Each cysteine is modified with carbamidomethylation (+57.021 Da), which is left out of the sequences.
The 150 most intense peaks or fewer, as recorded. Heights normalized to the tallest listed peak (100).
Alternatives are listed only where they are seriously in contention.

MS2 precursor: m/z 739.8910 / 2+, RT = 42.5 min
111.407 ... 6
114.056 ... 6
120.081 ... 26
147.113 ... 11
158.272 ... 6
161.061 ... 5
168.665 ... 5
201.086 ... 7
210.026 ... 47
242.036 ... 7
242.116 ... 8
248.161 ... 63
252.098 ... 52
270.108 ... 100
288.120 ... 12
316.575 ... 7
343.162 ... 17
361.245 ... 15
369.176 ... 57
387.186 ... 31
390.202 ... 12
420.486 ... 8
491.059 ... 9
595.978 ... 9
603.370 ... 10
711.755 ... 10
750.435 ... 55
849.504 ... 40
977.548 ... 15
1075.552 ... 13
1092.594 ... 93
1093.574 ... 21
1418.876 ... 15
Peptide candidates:
  [Acetyl]-ASSVDQVFELITK: 99%
Chemical formula: C66H107N15O23
Precursor mass error: +0.7 ppm
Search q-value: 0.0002
Protein's organism: Acanthamoeba castellanii
Residues the ladder does not order: D5-Q6, E9-L10
Fragment annotation: b3-H2O at 270.108, y9 at 1092.594, y2 at 248.161, b4-H2O at 369.176, y6 at 750.435, y7 at 849.504, b4 at 387.186, F immonium at 120.081, int VDQ at 343.162, y3 at 361.245, y9-NH3 at 1075.552, b3 at 288.120, int FEL at 390.202, y1 at 147.113, y5 at 603.370, b2 at 201.086, b1 at 114.056

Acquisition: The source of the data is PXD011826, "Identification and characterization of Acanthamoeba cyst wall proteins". Sample organism: Acanthamoeba castellanii str. Neff. Proteomic identification of cyst wall proteins of Acanthamoeba castellanii from purified mature cyst walls. Biological replicates were digested in solution or in gel with trypsin or chymotrypsin and analysed by LC-MS/MS to identify lectin families. Sample details: strain: Neff; material: purified mature cyst walls. Digestion was done with trypsin.